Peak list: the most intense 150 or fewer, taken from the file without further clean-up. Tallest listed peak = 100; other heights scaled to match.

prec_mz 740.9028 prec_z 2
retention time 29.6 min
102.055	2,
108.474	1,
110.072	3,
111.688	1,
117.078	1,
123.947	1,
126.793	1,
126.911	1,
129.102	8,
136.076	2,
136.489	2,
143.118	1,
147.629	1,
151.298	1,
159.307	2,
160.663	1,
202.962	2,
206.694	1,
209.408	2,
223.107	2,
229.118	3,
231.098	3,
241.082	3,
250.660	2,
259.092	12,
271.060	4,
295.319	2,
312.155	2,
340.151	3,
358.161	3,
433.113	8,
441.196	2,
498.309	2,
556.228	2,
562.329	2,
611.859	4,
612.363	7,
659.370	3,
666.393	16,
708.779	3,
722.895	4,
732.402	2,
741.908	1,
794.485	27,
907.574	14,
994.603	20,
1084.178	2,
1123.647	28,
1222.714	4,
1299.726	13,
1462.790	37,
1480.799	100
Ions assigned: 666.393 -> y(5), 794.485 -> y(6), 907.574 -> y(7), 994.603 -> y(8), 1123.647 -> y(9), 562.329 -> y(9)²⁺, 1222.714 -> y(10), 611.859 -> y(10)²⁺, 259.092 -> b(2), 358.161 -> b(3), 1299.726 -> b(11), 241.082 -> b(2)-H2O, 340.151 -> b(3)-H2O, 556.228 -> b(5)-H2O, 102.055 -> a(1), 231.098 -> a(2), 1480.799 -> precursor, 229.118 -> internal EV, 136.076 -> immonium Y
Sequence: EEVESLKSIRKY
Confidence: high
Molecular formula: C65H109N17O22
Precursor neutral mass: 1479.791 Da
Order not fixed by the main ion series: S8-K11

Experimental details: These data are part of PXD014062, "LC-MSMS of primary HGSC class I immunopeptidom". organism=Homo sapiens. Sample conditions: material: ovarian tumor tissue; clinical group: high-grade serous ovarian carcinoma; extract: MHC class I immunoprecipitated peptides (W6/32). A protease was not used on the sample before the peptides were measured. The data come from Q Exactive HF.